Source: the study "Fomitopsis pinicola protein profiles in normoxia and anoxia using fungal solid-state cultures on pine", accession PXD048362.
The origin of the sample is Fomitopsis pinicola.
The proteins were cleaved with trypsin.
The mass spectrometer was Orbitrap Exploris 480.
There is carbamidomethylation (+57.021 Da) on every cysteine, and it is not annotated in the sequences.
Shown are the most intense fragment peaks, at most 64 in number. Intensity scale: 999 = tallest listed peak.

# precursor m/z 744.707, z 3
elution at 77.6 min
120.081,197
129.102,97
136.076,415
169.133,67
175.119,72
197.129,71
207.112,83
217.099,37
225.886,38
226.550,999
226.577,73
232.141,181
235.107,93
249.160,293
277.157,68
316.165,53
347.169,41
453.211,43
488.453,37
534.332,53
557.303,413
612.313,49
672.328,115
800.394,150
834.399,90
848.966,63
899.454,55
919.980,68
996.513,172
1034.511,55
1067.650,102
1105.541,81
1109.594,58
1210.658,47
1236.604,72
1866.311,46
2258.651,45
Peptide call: YLNSFPHYTLPVQDPLDGR
Probability correct: 0.99
Also possible: nothing close
Formula: C103H150N26O30 | Monoisotopic mass: 2231.1011 Da | Explained intensity: 59% | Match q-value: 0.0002 | Protein: Epoxide hydrolase N-terminal domain-containing protein (FOMPIDRAFT_1030016, S8FI21) | Residues: 80-98 | Precursor neutral mass: 2231.099 Da | Residues the ladder does not order: Y1-L2, N3-Y8, P15-L16
Assignments: y1 at 175.119 | y2 at 232.141 | y3 at 347.169 | y5 at 557.303 | y6 at 672.328 | y7 at 800.394 | y8 at 899.454 | y9 at 996.513 | y10 at 1109.594 | y11 at 1210.658 | b2 at 277.157 | b10 at 1236.604 | a2 at 249.160 | int(PV-CO) at 169.133 | int(PV) at 197.129 | int(SF-CO) at 207.112 | int(SF-H2O) at 217.099 | int(SF) at 235.107 | int(PHYTL) at 612.313 | imm F at 120.081 | imm Y at 136.076